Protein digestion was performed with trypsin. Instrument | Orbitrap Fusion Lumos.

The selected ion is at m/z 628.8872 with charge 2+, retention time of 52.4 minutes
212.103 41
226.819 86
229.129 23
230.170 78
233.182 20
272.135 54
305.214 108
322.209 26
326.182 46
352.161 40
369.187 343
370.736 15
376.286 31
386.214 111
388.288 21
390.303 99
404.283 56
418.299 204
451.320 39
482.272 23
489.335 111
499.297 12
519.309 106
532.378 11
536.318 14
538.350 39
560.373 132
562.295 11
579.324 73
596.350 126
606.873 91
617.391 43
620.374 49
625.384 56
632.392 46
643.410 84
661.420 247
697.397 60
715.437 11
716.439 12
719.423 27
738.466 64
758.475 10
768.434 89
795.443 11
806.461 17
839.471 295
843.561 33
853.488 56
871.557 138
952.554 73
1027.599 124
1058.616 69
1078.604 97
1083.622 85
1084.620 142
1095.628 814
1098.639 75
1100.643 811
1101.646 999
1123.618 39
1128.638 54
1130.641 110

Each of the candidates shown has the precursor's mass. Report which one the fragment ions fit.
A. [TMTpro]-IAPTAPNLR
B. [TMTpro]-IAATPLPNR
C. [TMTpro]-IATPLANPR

B
b and y ions matched to peaks: 6 for A, 12 for B and 7 for C.

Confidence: firm
Peak annotations:
  386.214 y3
  499.297 y4
  596.350 y5
  697.397 y6
  768.434 y7
  839.471 y8
  418.299 b1
  489.335 b2
  560.373 b3
  661.420 b4
  758.475 b5
  871.557 b6
  272.135 y2-17
  369.187 y3-17
  482.272 y4-17
  579.324 y5-17
  643.410 b4-18
  390.303 a1
  532.378 a3
  843.561 a6
  620.374 precursor-17^2
  305.214 intact tag